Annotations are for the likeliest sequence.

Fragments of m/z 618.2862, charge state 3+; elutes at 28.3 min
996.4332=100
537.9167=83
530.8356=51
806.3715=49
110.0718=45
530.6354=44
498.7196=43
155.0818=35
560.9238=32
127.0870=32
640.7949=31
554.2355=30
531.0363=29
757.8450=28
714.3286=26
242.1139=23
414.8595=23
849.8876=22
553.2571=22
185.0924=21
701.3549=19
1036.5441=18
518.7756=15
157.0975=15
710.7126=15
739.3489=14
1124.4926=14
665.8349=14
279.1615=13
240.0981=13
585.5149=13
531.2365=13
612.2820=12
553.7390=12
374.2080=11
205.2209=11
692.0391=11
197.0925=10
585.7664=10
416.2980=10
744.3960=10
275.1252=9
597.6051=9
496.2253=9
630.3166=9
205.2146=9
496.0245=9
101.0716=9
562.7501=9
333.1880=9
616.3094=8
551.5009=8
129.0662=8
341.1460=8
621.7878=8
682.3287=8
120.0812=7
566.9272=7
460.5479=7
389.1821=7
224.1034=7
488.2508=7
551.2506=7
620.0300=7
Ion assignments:
| m/z | ion |
|---|---|
| 333.19 | y3 +SAR |
| 682.33 | y6 +PHD |
| 739.35 | y7 +G |
| 996.43 | y9 +PC[+57.0215] |
| 498.72 | y9++ |
| 1124.49 | y10 +Q |
| 562.75 | y10++ |
| 612.28 | y11++ +V |
| 640.79 | y12++ +G |
| 714.33 | y13++ +F |
| 757.85 | y14++ +S |
| 806.37 | y15++ +P |
| 537.92 | y15+++ |
| 849.89 | y16++ +S |
| 566.93 | y16+++ |
| 155.08 | b2 +GP |
| 242.11 | b3 +S |
| 553.74 | y10-H2O++ |
| 554.24 | y10-NH3++ |
| 224.10 | b3-H2O |
| 127.09 | a2 |
| 157.10 | internal GV |
| 185.09 | internal PS |
| 389.18 | internal PSFG |
| 488.25 | internal PSFGV |
| 616.31 | internal PSFGVQ |
| 101.07 | imm. Q |
| 110.07 | imm. H |
| 120.08 | imm. F |
Assignment: GPSPSFGVQPC[+57.0215]GPHDSAR
Conf.: 0.99
Close rivals: n/a
Formula: C78H117N25O26S; Theoretical neutral mass: 1851.8322 Da; Explained intensity: 58%; Protein: Zinc finger protein GLI1 (GLI1, P08151); Protein positions: 144-161; Protein's organism: Homo sapiens; Measured neutral mass: 1851.837 Da

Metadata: Organism of origin: Homo sapiens. Experimental condition: strain: U2OS; material: cells; method: Q Exactive HF; fraction: F3. Cleavage enzyme: trypsin. Fragmentation = HCD.